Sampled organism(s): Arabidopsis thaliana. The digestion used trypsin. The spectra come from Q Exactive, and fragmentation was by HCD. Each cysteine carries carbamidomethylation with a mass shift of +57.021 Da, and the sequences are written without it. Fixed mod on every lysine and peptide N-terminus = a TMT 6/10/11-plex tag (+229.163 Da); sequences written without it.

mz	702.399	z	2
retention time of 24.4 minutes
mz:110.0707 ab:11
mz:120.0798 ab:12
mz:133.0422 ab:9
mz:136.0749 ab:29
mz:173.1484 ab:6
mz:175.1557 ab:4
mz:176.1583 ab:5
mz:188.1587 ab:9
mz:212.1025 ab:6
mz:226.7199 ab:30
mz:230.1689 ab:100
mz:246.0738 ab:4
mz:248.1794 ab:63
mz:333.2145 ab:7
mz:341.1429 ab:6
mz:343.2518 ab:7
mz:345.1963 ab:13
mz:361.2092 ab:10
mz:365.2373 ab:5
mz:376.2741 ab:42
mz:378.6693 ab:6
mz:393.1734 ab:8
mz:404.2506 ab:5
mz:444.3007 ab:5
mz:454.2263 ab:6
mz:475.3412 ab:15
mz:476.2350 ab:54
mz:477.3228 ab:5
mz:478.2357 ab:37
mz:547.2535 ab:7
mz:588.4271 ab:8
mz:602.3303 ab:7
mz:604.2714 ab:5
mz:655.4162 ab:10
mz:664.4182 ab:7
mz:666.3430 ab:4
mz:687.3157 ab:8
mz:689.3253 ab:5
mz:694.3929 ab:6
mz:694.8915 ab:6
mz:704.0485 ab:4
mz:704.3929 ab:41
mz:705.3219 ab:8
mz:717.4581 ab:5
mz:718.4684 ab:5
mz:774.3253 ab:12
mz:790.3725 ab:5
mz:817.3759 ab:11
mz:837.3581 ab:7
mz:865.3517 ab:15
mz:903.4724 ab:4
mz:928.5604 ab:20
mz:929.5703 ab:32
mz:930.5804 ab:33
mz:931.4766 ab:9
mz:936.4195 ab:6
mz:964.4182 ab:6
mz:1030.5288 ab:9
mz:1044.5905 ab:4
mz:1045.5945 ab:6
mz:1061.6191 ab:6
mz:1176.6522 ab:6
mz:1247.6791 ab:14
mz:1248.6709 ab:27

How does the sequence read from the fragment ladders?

The precursor ion at m/z 702.399 carries charge 2+, so its neutral mass is 1402.783 Da.

y series, read from the C-terminus, beginning at water plus a proton (19.018):
y1 376.2741: +357.2563 = K(+229.16)
y2 475.3412: +99.0671 = V
y3 588.4271: +113.0859 = L/I
y? 928.5604: +340.1333 = unidentified residues
How far from the last y ion to MH+? 475.23 = possibly D + M, after taking off the terminal +229.16

Series: b; read from: N-terminus; start: a proton (1.007):
b1 361.2092: +360.2019 = M with the terminal +229.16
b2 476.2350: +115.0258 = D

Result: MD[340.1333 Da]LVK, incomplete where a mass is shown. Read L as L or I.

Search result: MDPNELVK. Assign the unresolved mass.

340.1333 = PNE (calculated 340.138)
Calculated mass 1402.790 Da; observed 1402.783 Da.

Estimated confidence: near certain, 99%
Interpreted peaks:
- 230.1689: intact tag
- 476.2350: b2
- 376.2741: y1
- 928.5604: y6
- 475.3412: y2
- 361.2092: b1
- 588.4271: y3
- 333.2145: a1